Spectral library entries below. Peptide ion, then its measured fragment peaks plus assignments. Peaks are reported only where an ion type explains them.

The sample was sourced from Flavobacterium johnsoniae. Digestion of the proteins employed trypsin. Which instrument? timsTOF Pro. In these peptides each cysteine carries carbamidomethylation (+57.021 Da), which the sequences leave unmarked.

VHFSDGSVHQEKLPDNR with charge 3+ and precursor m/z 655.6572
272.133	198 y_2-NH3
289.160	543 y_2
384.208	324 b_3
484.209	118 y_4-NH3
491.752	379 y_8-NH3++
500.260	181 y_8++
501.239	1025 y_4
547.757	359 b_10++
568.790	497 y_9++
569.295	508 y_9++ M+1
586.253	276 b_5
614.322	864 y_5
702.321	146 a_7
712.303	341 b_7-H2O
730.309	519 b_7
732.865	1028 b_13++
742.417	152 y_6
782.381	253 y_14-H2O++
838.904	155 b_15++
856.414	115 y_15-NH3++
981.509	138 y_8-H2O
999.518	307 y_8
1136.578	106 y_9
1728.829	2668 y_15
1865.892	2241 y_16
1964.956	10000 precursor
Probability correct: 99%

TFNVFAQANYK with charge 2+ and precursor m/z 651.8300
221.125	4924 a_2
231.111	2649 b_2-H2O
249.121	2052 b_2
424.217	2052 y_3
495.251	7612 y_4
623.315	6904 y_5
694.346	4626 y_6
808.393	1493 b_7
841.427	10000 y_7
1054.541	2986 y_9
Probability correct: 99%

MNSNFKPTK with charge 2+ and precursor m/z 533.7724
246.091	925 b_2
248.157	411 y_2
327.200	423 y_3-H2O
333.121	2079 b_3
345.213	5322 y_3
402.221	577 y_7-H2O++
411.232	771 y_7++
463.192	651 int NSNF
473.308	782 y_4
477.246	531 int SNFK
577.207	1148 b_5-NH3
594.236	931 b_5
620.375	3979 y_5
734.419	2158 y_6
819.388	742 b_7
821.452	10000 y_7
902.420	548 b_8-H2O
918.461	1479 y_8-NH3
920.420	480 b_8
935.496	6396 y_8
Probability correct: 99%